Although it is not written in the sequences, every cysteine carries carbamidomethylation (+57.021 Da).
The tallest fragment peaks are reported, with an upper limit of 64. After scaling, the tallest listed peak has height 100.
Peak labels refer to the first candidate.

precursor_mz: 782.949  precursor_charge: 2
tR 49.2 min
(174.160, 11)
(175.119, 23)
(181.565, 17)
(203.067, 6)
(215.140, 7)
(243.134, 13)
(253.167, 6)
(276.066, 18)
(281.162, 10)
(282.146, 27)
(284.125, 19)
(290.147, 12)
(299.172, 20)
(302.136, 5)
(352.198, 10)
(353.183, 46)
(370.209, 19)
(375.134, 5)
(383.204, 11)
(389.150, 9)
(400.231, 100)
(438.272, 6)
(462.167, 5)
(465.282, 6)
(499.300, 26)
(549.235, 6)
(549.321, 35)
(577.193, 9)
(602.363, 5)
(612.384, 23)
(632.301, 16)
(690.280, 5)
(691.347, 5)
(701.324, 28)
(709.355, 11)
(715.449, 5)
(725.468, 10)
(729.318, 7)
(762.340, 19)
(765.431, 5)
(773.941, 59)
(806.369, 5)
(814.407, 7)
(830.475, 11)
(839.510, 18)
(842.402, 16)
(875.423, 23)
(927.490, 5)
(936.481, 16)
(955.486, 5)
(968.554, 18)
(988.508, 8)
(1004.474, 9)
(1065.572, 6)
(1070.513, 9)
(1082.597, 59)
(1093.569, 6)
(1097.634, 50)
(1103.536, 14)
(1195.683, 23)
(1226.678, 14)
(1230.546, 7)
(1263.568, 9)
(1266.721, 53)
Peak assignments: 175.119 -> y1, 400.231 -> y3, 499.300 -> y4, 612.384 -> y5, 725.468 -> y6, 839.510 -> y7, 968.554 -> y8, 1082.597 -> y9, 1195.683 -> y10, 1266.721 -> y11, 299.172 -> b2, 370.209 -> b3, 383.204 -> y3-NH3, 1065.572 -> y9-NH3, 281.162 -> b2-H2O, 282.146 -> b2-NH3, 352.198 -> b3-H2O, 353.183 -> b3-NH3, 465.282 -> b4-H2O, 709.355 -> b6-NH3, 936.481 -> b8-NH3, 773.941 -> p-H2O++, 438.272 -> int(IVPQ)
Top hit: QK(ac)AINENIIVPQR
Certainty: high, 99%
Alternatives: none
Modifications: acetylation on K2; Theoretical neutral mass: 1563.8733 Da; Intensity explained: 56%; Bond coverage: 10 of 12; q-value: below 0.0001; Protein's organism: Saccharomyces cerevisiae; Observed mass: 1563.883 Da; Residues whose order the peaks leave open: Q1-K2, P11-Q12

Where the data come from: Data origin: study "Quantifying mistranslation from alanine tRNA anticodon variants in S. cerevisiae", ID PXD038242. Taxon: Saccharomyces cerevisiae. The study measures how much alanine is wrongly incorporated into yeast proteins when cells express one of 57 alanine tRNAs with altered anticodons. Each strain carries a single-copy plasmid with one tRNA variant under doxycycline induction, and the proteome is analysed by LC-MS/MS to detect substitutions of the codon-specified amino acid by alanine. Recorded for this sample: material: cells; medium: medium lacking leucine and uracil. Protein cleavage by trypsin. The instrument was Orbitrap Eclipse, and the fragmentation method was HCD.